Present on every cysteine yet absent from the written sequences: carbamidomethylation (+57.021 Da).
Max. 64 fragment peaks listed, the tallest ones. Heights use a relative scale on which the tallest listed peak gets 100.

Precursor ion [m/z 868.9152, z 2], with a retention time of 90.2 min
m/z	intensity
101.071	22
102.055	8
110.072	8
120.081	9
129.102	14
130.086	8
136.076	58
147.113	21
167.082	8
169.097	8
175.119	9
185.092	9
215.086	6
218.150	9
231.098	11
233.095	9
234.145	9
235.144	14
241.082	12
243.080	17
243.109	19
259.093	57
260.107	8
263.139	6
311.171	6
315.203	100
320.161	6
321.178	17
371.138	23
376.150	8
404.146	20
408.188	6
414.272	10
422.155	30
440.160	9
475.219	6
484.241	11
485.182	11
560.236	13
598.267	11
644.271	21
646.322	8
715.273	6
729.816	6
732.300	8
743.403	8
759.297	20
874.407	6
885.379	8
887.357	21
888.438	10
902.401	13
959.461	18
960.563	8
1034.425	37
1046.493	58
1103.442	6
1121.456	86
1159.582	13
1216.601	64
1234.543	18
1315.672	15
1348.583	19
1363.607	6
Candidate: EEYVGLSANQ[Deamidated]CAVPAK
P(correct): 0.50
Also possible: EEYVGLSAN[Deamidated]QCAVPAK [0.45]
Localization is not certain.
Source protein: Trefoil factor 3 (TFF3, Q07654)
Precursor neutral mass: 1735.816 Da
Annotation (first sequence):
147.113	y1
218.150	y2
315.203	y3
414.272	y4
959.461	y9
1046.493	y10
1159.582	y11
1216.601	y12
1315.672	y13
259.093	b2
422.155	b3
129.102	y1-H2O
130.086	y1-NH3
241.082	b2-H2O
404.146	b3-H2O
560.236	b5-H2O
102.055	a1
231.098	a2
169.097	internal-PA
235.144	internal-YV-CO
263.139	internal-YV
320.161	internal-YVG
136.076	immonium Y

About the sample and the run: Source species: Homo sapiens. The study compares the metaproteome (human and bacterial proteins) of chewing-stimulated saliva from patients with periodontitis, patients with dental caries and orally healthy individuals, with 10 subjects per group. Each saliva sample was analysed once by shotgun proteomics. Sample conditions: material: stimulated saliva; extract: LysC and trypsin digest; method: nano-LC C18 reversed phase, Q Exactive HF, top12 DDA HCD. Fragment ions were generated by HCD.